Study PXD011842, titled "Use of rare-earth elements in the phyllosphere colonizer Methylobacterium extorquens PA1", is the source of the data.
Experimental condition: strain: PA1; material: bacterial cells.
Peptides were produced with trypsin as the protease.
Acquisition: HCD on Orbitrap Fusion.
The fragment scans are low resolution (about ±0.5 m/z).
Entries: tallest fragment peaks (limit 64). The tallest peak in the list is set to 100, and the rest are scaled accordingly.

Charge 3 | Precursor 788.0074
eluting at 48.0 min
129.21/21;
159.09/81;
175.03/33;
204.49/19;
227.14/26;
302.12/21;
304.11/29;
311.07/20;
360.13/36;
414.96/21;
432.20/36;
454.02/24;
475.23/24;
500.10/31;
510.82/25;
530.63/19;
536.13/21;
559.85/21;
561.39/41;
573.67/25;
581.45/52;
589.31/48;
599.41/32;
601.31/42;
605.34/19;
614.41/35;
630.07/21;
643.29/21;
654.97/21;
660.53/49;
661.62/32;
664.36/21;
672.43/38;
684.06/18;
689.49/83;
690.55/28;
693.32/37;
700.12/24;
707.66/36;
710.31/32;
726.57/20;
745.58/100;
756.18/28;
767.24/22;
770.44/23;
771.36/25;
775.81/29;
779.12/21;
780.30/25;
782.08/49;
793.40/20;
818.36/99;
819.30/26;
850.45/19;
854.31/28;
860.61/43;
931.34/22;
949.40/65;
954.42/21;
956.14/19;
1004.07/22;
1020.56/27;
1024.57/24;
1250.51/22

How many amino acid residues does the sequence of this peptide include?
The peptide is 20 residues long.

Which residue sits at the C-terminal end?
Arginine, symbol R.

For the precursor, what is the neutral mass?
Applying (m/z − 1.00728) × 3 yields 2361.000 Da.

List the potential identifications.
1. IGEVHEGAATM[+15.9949]DWMEQEQER | 0.99

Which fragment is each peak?
175.03 y1, 304.11 y2, 432.20 y3, 561.39 y4, 689.49 y5, 818.36 y6, 949.40 y7, 475.23 y7++, 1250.51 y9, 536.13 b5, 793.40 b8, 614.41 b12++, 707.66 b13++, 931.34 y7-H2O, 605.34 b12-H2O++, 782.08 precursor-H2O+++, 159.09 Imm-W, 690.55 y5 isotope, 819.30 y6 isotope

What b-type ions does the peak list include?
b5, b8, b12 and b13.

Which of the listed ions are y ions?
y1, y2, y3, y4, y5, y6, y7 and y9.

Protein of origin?
Elongation factor G (fusA, A9W4P8), residues 40 to 59.